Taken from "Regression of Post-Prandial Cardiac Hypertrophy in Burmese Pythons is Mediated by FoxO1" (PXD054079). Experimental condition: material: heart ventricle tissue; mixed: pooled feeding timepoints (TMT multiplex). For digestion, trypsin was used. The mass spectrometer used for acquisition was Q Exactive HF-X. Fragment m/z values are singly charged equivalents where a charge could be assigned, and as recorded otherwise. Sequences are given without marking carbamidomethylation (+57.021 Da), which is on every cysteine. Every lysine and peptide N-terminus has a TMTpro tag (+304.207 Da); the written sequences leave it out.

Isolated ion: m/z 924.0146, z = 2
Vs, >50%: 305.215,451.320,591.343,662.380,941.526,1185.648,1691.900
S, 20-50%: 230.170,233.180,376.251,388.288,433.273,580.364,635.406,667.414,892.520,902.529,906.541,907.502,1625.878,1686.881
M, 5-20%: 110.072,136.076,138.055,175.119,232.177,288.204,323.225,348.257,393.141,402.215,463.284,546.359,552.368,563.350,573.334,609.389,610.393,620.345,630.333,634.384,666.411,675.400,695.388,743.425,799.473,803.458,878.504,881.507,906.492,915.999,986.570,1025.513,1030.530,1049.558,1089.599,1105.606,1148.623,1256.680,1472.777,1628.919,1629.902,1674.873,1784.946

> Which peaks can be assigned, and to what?
451.320,y_1 +K
635.406,y_3 +PS
433.273,b_1 +Q
546.359,b_2 +L
675.400,b_3 +E
803.458,b_5 +GA
902.529,b_6 +V
1049.558,b_7 +M[Oxidation]
881.507,y_5-CH4SO
1148.623,b_8-CH4SO
136.076,imm(Y)
305.215,whole tag

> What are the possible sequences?
* QLEGAVM[Oxidation]YPSK (confident)